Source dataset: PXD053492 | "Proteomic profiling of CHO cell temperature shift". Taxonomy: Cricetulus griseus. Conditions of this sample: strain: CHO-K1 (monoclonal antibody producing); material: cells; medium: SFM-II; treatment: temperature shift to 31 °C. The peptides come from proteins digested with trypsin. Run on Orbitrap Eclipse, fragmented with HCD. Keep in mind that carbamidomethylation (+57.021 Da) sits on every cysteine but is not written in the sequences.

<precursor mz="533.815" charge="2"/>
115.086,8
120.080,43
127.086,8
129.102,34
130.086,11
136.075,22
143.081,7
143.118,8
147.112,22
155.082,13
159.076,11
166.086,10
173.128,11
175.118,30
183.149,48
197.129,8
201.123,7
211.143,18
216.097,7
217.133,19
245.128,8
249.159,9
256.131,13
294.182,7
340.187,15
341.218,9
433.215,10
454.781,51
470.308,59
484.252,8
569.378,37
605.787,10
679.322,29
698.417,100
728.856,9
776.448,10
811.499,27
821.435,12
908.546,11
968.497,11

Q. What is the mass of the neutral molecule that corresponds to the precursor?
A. With 1.00728 as the proton mass, (m/z − 1.00728) × 2 = 1065.615 Da.

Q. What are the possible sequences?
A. TGPIEVPVVR
Assignment confidence: 0.99
Also possible: nothing close

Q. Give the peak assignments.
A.
- y1 +R, 175.12
- y4 +PVV, 470.31
- y5 +V, 569.38
- y6 +E, 698.42
- y7 +I, 811.50
- y8 +P, 908.55
- y8^2+, 454.78
- b2 +TG, 159.08
- b3 +P, 256.13
- int(GP-CO), 127.09
- int(GP), 155.08
- int(PI-CO), 183.15
- int(VP), 197.13
- int(PI), 211.14
- int(PIE), 340.19

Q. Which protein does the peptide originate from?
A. Cysteine-rich protein 1 (H671_5g13726, A0A061I022), residues 92 to 101; number of other genes with the same peptide: 2.